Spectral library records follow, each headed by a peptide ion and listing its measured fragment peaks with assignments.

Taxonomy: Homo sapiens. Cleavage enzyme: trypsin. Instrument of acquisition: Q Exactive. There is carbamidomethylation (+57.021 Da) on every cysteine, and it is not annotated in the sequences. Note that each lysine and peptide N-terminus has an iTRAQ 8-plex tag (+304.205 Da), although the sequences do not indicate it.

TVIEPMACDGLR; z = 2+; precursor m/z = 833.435
140.031 0.065
141.093 0.141
143.100 0.094
145.100 0.096
147.109 0.148
149.116 0.063
158.093 0.084 <y(1)-NH3>
159.104 0.065
162.095 0.065
163.098 0.075
175.119 0.311 <y(1)>
201.183 0.292
203.183 0.255
205.191 0.128
219.193 0.111
221.194 0.112
253.080 0.428
255.086 1.000
305.209 0.091
324.117 0.137
326.123 0.326
345.224 0.575 <y(3)>
362.230 0.134
388.247 0.269
406.258 0.184 <b(1)>
418.293 0.074
451.312 0.218
487.314 0.084 <b(2)-H2O>
505.327 0.177 <b(2)>
550.382 0.108
618.411 0.117 <b(3)>
747.452 0.146 <b(4)>
784.489 0.070
898.532 0.090
919.415 0.314 <y(8)>
999.573 0.077
1048.470 0.078 <y(9)>
1161.538 0.131 <y(10)>
1260.613 0.107 <y(11)>
1361.657 0.280
ID confidence: 99%